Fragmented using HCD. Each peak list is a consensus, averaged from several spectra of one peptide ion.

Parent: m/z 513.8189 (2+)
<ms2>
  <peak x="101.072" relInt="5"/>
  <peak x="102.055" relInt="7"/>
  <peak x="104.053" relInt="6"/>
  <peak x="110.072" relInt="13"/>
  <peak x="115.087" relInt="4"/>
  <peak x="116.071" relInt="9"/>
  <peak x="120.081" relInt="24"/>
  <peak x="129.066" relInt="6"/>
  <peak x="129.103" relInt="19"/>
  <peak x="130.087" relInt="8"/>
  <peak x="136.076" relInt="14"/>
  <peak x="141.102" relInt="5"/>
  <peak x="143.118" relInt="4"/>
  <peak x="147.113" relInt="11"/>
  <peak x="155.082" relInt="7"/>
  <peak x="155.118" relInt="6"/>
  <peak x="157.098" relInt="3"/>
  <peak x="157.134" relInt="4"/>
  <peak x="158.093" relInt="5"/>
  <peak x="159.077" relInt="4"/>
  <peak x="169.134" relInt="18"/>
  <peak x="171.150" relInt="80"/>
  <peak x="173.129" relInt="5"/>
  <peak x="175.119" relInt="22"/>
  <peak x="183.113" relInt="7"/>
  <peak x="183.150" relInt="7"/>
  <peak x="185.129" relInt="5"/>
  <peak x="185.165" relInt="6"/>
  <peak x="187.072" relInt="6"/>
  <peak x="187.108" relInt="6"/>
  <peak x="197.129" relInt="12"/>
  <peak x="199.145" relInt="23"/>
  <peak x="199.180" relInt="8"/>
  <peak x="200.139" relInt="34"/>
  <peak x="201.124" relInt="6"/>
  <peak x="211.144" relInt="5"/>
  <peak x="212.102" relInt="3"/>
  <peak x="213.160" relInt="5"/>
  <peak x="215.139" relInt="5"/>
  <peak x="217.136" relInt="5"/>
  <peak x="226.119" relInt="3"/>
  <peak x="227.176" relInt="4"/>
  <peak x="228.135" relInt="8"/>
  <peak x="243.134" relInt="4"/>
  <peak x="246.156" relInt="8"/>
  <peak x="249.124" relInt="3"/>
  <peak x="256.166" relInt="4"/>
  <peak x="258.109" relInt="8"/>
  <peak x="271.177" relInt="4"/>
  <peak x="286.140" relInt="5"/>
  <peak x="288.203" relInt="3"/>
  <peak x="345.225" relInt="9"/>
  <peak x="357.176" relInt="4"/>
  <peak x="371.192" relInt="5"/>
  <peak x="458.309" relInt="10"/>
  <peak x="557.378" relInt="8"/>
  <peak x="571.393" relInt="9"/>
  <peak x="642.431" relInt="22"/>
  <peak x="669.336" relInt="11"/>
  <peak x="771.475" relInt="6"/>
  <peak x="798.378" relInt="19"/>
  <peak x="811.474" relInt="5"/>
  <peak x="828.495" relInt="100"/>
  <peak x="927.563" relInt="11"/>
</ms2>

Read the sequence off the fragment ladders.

The uncharged mass of the precursor at m/z 513.8189 (2+) is 1025.623 Da.

The y-ion series, read from the C-terminus, with a start of 19.018 (water plus a proton):
y1 175.119: +156.101 = R
y2 288.203: +113.084 = L/I
y3 345.225: +57.022 = G
y4 458.309: +113.084 = L/I
y5 571.393: +113.084 = L/I
y6 642.431: +71.038 = A
y7 771.475: +129.044 = E
y8 828.495: +57.020 = G
y9 927.563: +99.068 = V
Last y ion to MH+: 99.07 = V

b-ion series, N-terminus onward, starting at 1.007 (a proton):
b2 199.145: +198.138 = tentatively V + V
b3 256.166: +57.021 = G

For the matched peptide, VVGEALIGLR, the calculated mass is 1025.623 Da. Note that the steps do not separate L from I.

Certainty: 0.99
Interpreted peaks:
| m/z | ion |
|---|---|
| 102.055 | imm E |
| 129.103 | internal VG-CO |
| 157.098 | internal VG |
| 157.134 | internal AL-CO |
| 158.093 | y1-NH3 |
| 159.077 | internal GE-CO |
| 171.150 | a2 |
| 175.119 | y1 |
| 185.129 | internal AL |
| 187.072 | internal GE |
| 199.145 | b2 |
| 199.180 | internal LI-CO |
| 227.176 | internal LI |
| 256.166 | b3 |
| 258.109 | internal GEA |
| 271.177 | y2-NH3 |
| 286.140 | internal VGE |
| 288.203 | y2 |
| 345.225 | y3 |
| 357.176 | internal VGEA |
| 371.192 | internal GEAL |
| 458.309 | y4 |
| 571.393 | y5 |
| 642.431 | y6 |
| 771.475 | y7 |
| 811.474 | y8-NH3 |
| 828.495 | y8 |
| 927.563 | y9 |